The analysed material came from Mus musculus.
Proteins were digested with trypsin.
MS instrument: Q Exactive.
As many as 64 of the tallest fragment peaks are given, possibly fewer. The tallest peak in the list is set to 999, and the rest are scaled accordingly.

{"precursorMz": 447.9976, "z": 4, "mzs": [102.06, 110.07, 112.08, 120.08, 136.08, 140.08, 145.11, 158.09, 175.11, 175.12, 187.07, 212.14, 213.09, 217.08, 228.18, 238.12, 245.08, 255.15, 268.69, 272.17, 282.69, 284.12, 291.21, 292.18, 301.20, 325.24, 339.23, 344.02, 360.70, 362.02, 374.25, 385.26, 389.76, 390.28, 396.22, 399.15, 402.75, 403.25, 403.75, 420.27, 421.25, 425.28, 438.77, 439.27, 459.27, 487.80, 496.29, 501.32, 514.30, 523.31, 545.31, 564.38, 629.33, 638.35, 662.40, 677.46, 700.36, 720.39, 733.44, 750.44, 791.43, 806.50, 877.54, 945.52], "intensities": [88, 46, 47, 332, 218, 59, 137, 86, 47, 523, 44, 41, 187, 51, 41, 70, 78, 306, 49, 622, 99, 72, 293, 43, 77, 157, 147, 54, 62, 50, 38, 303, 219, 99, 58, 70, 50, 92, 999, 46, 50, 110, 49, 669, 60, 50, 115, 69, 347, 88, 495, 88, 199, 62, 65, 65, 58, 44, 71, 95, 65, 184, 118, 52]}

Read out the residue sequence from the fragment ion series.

The precursor at m/z 447.9976, charge 4+, has a neutral mass of 1787.961 Da.

The y-ion series, read from the C-terminus, with a start of 19.018 (water plus a proton):
y1 175.12: +156.10 = R
y2 272.17: +97.05 = P
y3 385.26: +113.09 = L/I
y4 514.30: +129.04 = E
y5 629.33: +115.03 = D
y6 700.36: +71.03 = A
Spacing between the final y ion and MH+: 1088.61 = residues left unassigned

b ions: N-terminus first, starting mass one proton (1.007):
b1 292.18: +291.17 = F with the terminal +144.10
b2 564.38: +272.20 = K(+144.10)
b3 677.46: +113.08 = L/I
b4 806.50: +129.04 = E
b5 877.54: +71.04 = A

The complement of y 700.36 lies 212.08 from b 877.54: maybe D + P; order not shown

These singly charged ions give only part of the sequence: (+144.10)-FK(+144.10)LEA[212.08]ADELPR. Leu and Ile weigh the same, so both are written L.

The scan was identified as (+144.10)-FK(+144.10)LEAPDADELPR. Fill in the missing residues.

Gap 212.08 -> PD (212.080)
Peptide mass: 1787.966 Da (calculated).

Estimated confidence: 0.99
What each peak is: imm(E) = 102.06, imm(F) = 120.08, tag ion = 145.11, y1-NH3 = 158.09, y1 = 175.12, DA internal = 187.07, PD internal = 213.09, DE-CO internal = 217.08, DE internal = 245.08, y2-NH3 = 255.15, y2 = 272.17, b2 2+ = 282.69, APD internal = 284.12, b1 = 292.18, b3 2+ = 339.23, y3 = 385.26, PDAD internal = 399.15, b4 2+ = 403.75, b5 2+ = 439.27, b6 2+ = 487.80, y4-H2O = 496.29, y4 = 514.30, b7 2+ = 545.31, b2 = 564.38, y5 = 629.33, b9 2+ = 638.35, b3 = 677.46, y6 = 700.36, b4 = 806.50, b5 = 877.54